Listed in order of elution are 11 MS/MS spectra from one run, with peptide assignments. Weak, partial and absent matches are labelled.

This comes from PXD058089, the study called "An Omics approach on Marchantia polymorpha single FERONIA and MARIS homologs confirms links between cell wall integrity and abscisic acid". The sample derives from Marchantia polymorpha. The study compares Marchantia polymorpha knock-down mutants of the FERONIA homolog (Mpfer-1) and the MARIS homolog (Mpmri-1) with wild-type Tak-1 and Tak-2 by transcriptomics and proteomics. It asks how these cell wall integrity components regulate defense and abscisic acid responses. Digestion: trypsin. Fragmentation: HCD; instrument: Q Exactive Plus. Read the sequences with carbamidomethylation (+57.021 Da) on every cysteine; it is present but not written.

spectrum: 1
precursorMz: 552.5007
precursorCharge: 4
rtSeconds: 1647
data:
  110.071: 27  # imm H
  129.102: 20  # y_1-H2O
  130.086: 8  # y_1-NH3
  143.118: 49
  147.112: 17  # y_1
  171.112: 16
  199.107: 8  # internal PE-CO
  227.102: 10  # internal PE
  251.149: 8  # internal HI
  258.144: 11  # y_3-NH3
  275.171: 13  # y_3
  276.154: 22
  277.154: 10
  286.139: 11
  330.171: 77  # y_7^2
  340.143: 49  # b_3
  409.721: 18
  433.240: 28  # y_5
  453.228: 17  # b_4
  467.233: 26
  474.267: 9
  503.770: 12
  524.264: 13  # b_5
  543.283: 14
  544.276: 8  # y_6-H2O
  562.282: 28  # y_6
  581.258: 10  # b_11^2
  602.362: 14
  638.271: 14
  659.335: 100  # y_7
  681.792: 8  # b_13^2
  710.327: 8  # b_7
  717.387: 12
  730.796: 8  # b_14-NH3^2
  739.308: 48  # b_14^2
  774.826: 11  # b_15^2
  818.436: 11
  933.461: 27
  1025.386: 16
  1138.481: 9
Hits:
1. MAHIAAN(+0.98)GEHQSNDAPESAGAK (95%)
Precursor neutral mass: 2205.974 Da

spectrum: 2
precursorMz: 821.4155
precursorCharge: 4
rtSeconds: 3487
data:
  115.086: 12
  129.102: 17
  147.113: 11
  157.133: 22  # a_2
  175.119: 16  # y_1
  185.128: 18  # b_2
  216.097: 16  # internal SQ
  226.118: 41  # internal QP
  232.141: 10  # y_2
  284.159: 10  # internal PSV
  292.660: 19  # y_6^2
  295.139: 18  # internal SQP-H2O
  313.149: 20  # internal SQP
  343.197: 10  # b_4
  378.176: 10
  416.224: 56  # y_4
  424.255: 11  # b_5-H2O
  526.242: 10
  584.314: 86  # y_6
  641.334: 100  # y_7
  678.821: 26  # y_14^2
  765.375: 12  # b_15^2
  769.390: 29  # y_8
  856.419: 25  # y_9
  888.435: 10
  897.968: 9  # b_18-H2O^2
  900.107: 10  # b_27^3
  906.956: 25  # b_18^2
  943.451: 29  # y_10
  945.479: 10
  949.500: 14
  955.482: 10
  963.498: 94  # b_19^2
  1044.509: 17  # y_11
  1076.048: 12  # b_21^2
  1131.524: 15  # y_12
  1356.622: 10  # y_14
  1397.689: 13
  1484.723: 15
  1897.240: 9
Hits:
1. ALASVSGKDEKPMSQPSVLPQSTSSQGPAPSGR at M+1 (90%)
Precursor neutral mass: 3281.633 Da (M+1 peak)

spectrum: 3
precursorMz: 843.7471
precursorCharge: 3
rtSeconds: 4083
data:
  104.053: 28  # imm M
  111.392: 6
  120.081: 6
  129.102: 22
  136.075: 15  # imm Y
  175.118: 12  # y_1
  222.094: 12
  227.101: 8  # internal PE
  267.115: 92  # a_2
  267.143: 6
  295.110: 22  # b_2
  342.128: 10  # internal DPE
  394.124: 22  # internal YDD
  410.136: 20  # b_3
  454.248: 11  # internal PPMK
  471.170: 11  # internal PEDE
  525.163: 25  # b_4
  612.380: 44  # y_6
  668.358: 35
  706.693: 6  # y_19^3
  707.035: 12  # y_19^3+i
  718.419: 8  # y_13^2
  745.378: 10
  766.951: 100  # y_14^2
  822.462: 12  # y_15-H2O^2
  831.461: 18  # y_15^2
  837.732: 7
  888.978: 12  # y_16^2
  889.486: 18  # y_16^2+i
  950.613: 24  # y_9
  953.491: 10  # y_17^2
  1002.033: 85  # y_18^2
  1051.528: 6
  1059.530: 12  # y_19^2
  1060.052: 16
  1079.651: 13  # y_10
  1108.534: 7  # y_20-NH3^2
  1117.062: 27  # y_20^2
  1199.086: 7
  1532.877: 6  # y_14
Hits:
1. MYDDPEDEPPMKEPLKPVAAVR at M+2 (99%)
Source protein: TOG domain-containing protein (Mp_6g12110, A0AAF6BR48)
Protein's organism: Marchantia polymorpha
Precursor neutral mass: 2528.219 Da (M+2 peak)

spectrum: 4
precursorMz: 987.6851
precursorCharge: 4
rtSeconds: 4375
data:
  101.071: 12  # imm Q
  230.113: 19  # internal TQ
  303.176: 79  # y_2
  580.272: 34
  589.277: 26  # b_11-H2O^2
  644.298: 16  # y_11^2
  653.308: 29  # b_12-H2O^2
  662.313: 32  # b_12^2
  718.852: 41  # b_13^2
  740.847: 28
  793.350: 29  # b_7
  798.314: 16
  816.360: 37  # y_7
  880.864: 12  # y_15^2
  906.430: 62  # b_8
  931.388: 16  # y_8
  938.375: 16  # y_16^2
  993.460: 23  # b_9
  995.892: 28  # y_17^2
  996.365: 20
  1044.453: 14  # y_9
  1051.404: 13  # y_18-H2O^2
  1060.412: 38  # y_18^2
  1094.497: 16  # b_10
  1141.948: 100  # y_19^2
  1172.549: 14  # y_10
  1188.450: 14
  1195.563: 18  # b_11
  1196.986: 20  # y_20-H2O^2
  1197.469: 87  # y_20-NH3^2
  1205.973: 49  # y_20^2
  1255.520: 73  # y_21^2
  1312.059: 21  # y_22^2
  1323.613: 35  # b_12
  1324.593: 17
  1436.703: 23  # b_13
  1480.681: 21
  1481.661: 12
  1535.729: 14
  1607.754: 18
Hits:
1. SYGRDDVISTTQLVQYEDDDDNEDKLDSSHSDQR at M+2 (99%)
Precursor neutral mass: 3946.711 Da (M+2 peak)

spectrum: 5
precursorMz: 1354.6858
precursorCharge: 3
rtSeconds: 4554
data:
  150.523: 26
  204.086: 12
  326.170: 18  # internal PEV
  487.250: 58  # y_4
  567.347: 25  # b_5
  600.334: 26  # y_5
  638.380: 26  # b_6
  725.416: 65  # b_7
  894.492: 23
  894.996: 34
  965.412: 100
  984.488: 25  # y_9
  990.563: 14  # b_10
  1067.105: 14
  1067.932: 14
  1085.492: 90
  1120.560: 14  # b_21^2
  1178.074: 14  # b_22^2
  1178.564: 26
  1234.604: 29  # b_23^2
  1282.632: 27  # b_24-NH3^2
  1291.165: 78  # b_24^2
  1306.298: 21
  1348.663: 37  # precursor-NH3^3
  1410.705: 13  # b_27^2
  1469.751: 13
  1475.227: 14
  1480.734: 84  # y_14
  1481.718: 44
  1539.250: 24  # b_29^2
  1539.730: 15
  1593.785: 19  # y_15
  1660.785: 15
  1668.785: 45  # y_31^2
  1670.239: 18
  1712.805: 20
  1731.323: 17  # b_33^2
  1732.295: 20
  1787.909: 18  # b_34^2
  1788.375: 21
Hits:
1. KPEVIASPPAPAEQHDEKDTVDILPAAQEPTADLPQDK at M+1 (90%)
Source protein: Uncharacterized protein (MARPO_0081s0068, A0A2R6WKH0)
Protein's organism: Marchantia polymorpha
Precursor neutral mass: 4061.036 Da (M+1 peak)

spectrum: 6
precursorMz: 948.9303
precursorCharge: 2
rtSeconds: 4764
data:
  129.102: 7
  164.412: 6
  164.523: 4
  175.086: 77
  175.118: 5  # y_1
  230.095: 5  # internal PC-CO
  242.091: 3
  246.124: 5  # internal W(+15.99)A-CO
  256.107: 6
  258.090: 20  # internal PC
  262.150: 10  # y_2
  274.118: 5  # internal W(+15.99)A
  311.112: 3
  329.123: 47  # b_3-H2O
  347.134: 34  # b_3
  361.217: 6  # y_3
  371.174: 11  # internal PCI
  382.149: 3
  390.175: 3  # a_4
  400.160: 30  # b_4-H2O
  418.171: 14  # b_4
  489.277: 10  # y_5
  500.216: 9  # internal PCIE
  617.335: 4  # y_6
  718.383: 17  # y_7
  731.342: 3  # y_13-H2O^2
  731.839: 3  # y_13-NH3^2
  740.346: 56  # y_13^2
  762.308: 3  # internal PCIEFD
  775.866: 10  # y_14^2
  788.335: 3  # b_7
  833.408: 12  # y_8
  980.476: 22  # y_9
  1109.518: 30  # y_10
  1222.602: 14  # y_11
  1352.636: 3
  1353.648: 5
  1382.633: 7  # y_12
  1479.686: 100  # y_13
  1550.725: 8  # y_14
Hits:
1. SGW(+15.99)APCIEFDTQGAVSR (70%)
Precursor neutral mass: 1895.846 Da

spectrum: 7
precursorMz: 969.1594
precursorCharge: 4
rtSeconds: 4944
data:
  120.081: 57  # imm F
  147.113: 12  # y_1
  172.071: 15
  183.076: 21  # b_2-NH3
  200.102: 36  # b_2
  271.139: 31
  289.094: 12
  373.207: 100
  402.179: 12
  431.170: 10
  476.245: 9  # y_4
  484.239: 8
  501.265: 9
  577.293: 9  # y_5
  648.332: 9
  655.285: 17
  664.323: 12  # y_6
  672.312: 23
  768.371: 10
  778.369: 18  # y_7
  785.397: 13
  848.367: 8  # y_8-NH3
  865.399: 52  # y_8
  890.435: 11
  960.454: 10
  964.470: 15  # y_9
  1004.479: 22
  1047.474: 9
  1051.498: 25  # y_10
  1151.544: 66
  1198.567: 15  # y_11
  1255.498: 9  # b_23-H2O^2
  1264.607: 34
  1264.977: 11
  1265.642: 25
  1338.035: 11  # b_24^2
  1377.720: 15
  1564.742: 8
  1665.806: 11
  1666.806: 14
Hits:
1. AQSGGDNWSGWDDHDPKDDVDETFFSVSNSTTNNK at M+1 (85%)
2. AQSGGDN(+0.98)WSGWDDHDPKDDVDETFFSVSNSTTNNK (5%)
Source protein: Arf-GAP domain-containing protein (AXG93_411s1150, A0A176VFM5)
Protein's organism: Marchantia polymorpha
Precursor neutral mass: 3872.608 Da (M+1 peak)

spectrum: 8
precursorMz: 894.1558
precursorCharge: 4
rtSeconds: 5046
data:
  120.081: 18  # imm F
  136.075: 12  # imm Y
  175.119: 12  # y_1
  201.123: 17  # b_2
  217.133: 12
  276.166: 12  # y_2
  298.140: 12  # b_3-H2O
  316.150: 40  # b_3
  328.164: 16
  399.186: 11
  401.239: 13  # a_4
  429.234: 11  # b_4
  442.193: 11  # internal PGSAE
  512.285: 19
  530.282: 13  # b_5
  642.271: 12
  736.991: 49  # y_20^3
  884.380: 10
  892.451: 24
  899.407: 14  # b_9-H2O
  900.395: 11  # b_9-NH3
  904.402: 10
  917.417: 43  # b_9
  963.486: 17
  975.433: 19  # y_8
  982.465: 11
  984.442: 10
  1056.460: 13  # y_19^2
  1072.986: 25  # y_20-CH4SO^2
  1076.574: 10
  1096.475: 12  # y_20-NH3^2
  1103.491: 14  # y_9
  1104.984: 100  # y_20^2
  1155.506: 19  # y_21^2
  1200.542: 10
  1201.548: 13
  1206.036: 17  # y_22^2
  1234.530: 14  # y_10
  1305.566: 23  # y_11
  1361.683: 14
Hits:
1. LSDLTGTDNPFTTPGSAEAEYVAMQNSM(+15.99)DHVTR at M+2 (98%)
Source protein: Uncharacterized protein (AXG93_2587s1150, A0A176WQK5)
Protein's organism: Marchantia polymorpha
Precursor neutral mass: 3572.594 Da (M+2 peak)

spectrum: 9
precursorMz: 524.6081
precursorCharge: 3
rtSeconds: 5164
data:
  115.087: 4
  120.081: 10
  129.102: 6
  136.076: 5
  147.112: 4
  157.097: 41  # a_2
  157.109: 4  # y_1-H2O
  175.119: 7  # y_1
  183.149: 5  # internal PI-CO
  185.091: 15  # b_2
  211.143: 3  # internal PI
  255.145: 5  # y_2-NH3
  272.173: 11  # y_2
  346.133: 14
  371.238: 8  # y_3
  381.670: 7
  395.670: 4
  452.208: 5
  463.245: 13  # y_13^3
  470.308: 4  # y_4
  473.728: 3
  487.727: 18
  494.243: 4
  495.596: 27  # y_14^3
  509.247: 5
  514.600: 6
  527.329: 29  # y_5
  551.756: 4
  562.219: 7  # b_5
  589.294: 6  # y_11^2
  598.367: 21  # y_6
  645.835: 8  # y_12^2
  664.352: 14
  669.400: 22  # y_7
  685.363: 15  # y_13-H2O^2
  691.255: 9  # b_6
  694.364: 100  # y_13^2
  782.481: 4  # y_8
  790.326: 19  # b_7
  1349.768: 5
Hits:
1. SPPIEEVIAAGVVPR with a calcium ion in place of two protons (+37.947 Da); the site is not settled (90%)
Source protein: Importin subunit alpha (AXG93_154s1720, A0A176VIB3)
Protein's organism: Marchantia polymorpha
Precursor neutral mass: 1570.802 Da

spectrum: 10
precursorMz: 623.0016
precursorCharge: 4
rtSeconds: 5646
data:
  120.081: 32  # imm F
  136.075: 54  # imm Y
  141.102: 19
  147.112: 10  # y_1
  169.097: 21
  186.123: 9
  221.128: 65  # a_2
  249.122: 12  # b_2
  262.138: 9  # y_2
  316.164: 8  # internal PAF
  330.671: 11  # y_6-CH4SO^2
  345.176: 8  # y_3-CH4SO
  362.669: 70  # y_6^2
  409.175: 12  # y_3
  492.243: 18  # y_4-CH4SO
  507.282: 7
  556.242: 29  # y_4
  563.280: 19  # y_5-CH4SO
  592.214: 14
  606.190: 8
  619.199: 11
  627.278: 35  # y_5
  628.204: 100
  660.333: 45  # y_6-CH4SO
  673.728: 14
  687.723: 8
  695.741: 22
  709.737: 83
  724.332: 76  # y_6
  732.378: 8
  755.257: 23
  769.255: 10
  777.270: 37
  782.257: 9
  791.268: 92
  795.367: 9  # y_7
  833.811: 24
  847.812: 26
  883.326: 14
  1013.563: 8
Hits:
1. TFTFDNMMNDYYIAPAFM(+15.99)DK with a calcium ion in place of two protons (+37.947 Da) (unlocalised) (40%)
Precursor neutral mass: 2487.977 Da

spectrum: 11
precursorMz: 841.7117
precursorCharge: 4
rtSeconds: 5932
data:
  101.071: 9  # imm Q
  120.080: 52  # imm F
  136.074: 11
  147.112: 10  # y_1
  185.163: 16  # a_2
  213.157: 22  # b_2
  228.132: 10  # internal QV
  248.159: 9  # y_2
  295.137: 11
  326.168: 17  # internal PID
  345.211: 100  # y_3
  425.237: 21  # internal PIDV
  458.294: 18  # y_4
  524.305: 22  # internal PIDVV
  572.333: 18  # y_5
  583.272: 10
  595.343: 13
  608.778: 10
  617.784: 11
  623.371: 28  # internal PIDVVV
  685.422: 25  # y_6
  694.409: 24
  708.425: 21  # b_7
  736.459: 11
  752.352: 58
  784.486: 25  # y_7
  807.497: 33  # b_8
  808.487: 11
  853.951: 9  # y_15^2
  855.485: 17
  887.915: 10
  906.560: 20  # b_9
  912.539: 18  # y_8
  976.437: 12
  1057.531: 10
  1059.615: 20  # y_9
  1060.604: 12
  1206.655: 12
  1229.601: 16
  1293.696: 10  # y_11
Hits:
1. LVAPIDVVVPPGNTGLDPSQTSFFQVLNIPTK (90%)
Precursor neutral mass: 3362.818 Da